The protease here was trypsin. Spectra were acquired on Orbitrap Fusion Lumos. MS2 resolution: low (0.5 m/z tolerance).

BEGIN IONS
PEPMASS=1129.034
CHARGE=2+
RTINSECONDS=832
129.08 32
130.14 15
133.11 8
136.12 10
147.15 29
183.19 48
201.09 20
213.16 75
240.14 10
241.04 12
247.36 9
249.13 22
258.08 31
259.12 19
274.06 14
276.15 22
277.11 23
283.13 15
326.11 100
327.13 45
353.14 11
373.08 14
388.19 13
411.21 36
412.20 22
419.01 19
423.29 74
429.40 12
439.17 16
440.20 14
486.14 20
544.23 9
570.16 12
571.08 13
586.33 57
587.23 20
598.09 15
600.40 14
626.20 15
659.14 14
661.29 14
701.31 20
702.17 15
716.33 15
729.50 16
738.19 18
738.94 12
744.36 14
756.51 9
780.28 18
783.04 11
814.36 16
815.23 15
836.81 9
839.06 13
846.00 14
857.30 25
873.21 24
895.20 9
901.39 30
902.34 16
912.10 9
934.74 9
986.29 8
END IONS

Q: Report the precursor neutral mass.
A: M = (m/z − 1.00728) × 2 = 2256.053 Da.

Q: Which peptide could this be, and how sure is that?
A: LPDLC[Carbamidomethyl]EEEEKLSLDYFEK
Confidence: 99%

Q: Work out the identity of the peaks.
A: 129.08 y(1)-H2O, 136.12 Y immonium, 147.15 y(1), 183.19 a(2), 276.15 y(2), 326.11 b(3), 411.21 a(4), 423.29 y(3), 439.17 b(4), 586.33 y(4), 587.23 y(4) M+1, 701.31 y(5), 814.36 y(6), 857.30 b(7), 901.39 y(7), 902.34 y(7) M+1, 986.29 b(8)

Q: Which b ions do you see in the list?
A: b3, b4, b7 and b8.